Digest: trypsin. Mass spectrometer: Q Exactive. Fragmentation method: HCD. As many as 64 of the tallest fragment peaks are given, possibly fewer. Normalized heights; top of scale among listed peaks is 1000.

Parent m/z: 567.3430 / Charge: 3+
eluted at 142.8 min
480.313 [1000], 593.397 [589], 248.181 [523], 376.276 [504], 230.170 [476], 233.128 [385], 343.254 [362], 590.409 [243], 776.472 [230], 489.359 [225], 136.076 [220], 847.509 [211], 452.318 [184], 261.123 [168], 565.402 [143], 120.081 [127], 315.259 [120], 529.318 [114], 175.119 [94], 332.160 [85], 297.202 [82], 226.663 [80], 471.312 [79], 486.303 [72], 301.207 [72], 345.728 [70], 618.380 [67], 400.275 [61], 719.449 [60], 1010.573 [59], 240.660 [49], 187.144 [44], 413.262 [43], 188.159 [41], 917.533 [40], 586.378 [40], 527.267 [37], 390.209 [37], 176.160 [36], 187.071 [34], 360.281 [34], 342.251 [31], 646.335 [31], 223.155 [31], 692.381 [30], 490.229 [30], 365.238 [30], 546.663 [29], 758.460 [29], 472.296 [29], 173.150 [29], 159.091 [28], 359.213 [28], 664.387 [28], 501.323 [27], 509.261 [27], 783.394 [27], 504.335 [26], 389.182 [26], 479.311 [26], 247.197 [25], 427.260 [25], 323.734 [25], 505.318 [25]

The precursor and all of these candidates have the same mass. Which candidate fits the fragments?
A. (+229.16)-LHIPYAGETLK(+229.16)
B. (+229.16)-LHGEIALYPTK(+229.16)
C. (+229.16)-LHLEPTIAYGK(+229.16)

A fits best. Tally of matched b and y ions: 14 for A, 4 for B and 6 for C.

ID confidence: 0.99
What each peak is: 136.076 (Y immonium), 187.071 (internal GE), 230.170 (cleaved tag), 233.128 (internal PY-CO), 240.660 (b2 2+), 261.123 (internal PY), 297.202 (b3 2+), 315.259 (a1), 332.160 (internal PYA), 343.254 (b1), 345.728 (b4 2+), 376.276 (y1), 389.182 (internal PYAG), 427.260 (b5 2+), 452.318 (a2), 480.313 (b2), 489.359 (y2), 565.402 (a3), 590.409 (y3), 593.397 (b3), 719.449 (y4), 758.460 (y5-H2O), 776.472 (y5), 847.509 (y6), 1010.573 (y7)